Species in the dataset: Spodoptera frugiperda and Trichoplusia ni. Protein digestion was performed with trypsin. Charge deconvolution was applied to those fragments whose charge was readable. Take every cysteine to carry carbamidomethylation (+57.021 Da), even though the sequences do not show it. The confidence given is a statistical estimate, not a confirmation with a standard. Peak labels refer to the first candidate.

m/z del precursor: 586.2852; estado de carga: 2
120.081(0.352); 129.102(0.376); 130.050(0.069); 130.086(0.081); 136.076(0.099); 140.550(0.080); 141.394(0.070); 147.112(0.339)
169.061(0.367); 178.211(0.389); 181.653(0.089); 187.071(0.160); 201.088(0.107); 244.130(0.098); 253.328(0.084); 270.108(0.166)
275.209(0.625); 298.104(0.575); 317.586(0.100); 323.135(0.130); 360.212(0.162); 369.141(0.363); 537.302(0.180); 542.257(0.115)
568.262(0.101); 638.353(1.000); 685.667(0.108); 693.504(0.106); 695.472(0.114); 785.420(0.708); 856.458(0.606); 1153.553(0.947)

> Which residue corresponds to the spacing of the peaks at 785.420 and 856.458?
Observed difference: 71.038. Matching residue: alanine (A). Residue mass: 71.037.

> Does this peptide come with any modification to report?
No modifications to list.

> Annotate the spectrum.
y1 = 147.11, y2 = 275.21, y4 = 537.30, y5 = 638.35, y6 = 785.42, y7 = 856.46, b2 = 187.07, y1-H2O = 129.10, y1-NH3 = 130.09, b2-H2O = 169.06, b3-H2O = 298.10, b4-H2O = 369.14, EA internal = 201.09, DK internal = 244.13, F immonium = 120.08

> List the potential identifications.
1) EGEAFTFDKK: 99%

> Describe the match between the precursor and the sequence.
Theoretical m/z = 586.2851, thus error = +0.1 ppm.

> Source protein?
5'-AMP-activated protein kinase subunit beta-1 (LOC118265089, A0A2H1X3J5, Spodoptera frugiperda), residues 31 to 40 (not unique: other genes encoding it, 1).

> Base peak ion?
m/z 638.353 is y5: the last 5 residues (TFDKK), charge 1+.

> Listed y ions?
y1, y2, y4, y5, y6 and y7.